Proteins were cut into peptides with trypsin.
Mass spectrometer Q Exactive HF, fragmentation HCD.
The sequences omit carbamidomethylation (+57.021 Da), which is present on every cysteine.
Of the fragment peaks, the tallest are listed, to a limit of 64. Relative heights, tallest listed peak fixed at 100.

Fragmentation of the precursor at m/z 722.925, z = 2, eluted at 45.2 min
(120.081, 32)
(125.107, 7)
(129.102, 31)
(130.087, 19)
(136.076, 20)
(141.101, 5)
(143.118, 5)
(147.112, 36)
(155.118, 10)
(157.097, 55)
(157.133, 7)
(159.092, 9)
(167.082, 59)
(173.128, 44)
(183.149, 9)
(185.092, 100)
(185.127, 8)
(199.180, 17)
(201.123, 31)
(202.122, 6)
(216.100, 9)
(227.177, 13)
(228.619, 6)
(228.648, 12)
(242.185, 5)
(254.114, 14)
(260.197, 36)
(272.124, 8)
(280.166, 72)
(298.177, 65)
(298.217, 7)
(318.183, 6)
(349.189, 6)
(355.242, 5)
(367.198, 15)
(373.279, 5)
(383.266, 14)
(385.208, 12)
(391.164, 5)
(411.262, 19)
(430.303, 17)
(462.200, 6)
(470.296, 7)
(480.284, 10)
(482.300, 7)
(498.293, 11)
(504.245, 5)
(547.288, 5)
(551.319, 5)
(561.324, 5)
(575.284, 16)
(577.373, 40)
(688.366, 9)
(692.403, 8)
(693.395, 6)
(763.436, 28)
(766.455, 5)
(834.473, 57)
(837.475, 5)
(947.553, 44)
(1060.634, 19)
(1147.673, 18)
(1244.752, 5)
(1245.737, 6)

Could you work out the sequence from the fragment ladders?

Precursor: m/z 722.925; charge: 2+; neutral mass: 1443.835 Da.

y ladder, read from the C-terminal end, beginning with water plus a proton (19.018):
y1 147.112: +128.094 = K
y2 260.197: +113.085 = L/I
y3 373.279: +113.082 = L/I
y4 430.303: +57.024 = G
y5 577.373: +147.070 = F
y6 692.403: +115.030 = D
y7 763.436: +71.033 = A
y8 834.473: +71.037 = A
y9 947.553: +113.080 = L/I
y10 1060.634: +113.081 = L/I
y11 1147.673: +87.039 = S
Intact peptide (MH+) less the final y ion: 297.17 = an open gap

With a proton (1.007) as the starting point, the b ladder from the N-terminus reads:
b2 201.123: +200.116 = a gap that may be L/I + S, or T + V (this step gives no order)
b3 298.177: +97.054 = P
b4 385.208: +87.031 = S
b5 498.293: +113.085 = L/I

Partial sequence: [200.116 Da]PSLLAADFGLLK. L is written for L/I.

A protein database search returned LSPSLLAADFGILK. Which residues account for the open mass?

- LS: calculated 200.116, observed 200.116
Total: 1443.834 Da calculated, 1443.835 Da from the precursor.

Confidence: 99%
Labelled peaks: {"147.112": "y1", "260.197": "y2", "373.279": "y3", "430.303": "y4", "577.373": "y5", "692.403": "y6", "763.436": "y7", "834.473": "y8", "947.553": "y9", "1060.634": "y10", "1147.673": "y11", "201.123": "b2", "298.177": "b3", "385.208": "b4", "498.293": "b5", "129.102": "y1-H2O", "130.087": "y1-NH3", "242.185": "y2-H2O", "280.166": "b3-H2O", "367.198": "b4-H2O", "480.284": "b5-H2O", "173.128": "a2", "470.296": "a5", "157.097": "internal SP-CO", "157.133": "internal LA-CO", "167.082": "internal SP-H2O", "185.092": "internal SP", "185.127": "internal LA", "199.180": "internal LL-CO", "227.177": "internal LL", "254.114": "internal SPS-H2O", "272.124": "internal SPS", "318.183": "internal FGI", "391.164": "internal ADFG", "411.262": "internal PSLL", "482.300": "internal PSLLA", "120.081": "imm(F)"}